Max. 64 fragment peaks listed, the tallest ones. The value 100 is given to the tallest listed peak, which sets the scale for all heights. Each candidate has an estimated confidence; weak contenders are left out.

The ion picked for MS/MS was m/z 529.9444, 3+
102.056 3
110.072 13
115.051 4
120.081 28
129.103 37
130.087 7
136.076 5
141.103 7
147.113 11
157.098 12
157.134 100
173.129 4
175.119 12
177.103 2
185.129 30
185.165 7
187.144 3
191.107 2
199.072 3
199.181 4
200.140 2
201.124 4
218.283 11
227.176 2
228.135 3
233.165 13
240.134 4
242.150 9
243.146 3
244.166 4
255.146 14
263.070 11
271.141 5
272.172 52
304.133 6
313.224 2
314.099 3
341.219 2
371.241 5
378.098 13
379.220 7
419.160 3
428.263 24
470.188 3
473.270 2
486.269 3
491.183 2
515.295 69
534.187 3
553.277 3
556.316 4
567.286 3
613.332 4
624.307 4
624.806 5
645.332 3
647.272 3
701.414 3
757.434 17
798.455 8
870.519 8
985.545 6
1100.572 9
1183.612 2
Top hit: ALGVM[+15.9949]DDLK[+114.0429]SGVPR
Estimated confidence: firm, 99%
Also possible: none found
Formula: C66H114N20O23S | Monoisotopic mass: 1586.8086 Da | Taxon: Homo sapiens | Residues the ladder does not order: A1-L2
Peak annotations: 157.134: a2; 515.295: y5; 272.172: y2; 129.103: int(GV-CO); 185.129: b2; 428.263: y4; 757.434: y6; 255.146: y2-NH3; 378.098: int(M[+15.9949]DD); 157.098: int(GV); 175.119: y1; 263.070: int(M[+15.9949]D); 242.150: b3; 1100.572: y9; 870.519: y7; 379.220: y6 2+; 985.545: y8; 304.133: int(GVM[+15.9949]); 624.806: y10 2+ iso1; 371.241: y3; 624.307: y10 2+; 486.269: int(K[+114.0429]SGV); 419.160: int(GVM[+15.9949]D); 341.219: b4; 1183.612: y10-CH4SO; 491.183: int(M[+15.9949]DDL); 313.224: a4

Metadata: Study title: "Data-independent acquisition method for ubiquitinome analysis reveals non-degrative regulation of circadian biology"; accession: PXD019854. Origin (species): Homo sapiens. Sample conditions: strain: U2OS; material: cells; treatment: MG132 (proteasome inhibitor); dose: 10 µM; time: 4 h; medium: DMEM with 10% fetal bovine serum; extract: diGly (K-ε-GG) antibody enrichment; fraction: pool P2. The protein sample was treated with trypsin for digestion. For these measurements the instrument was Q Exactive and fragmentation was done by HCD.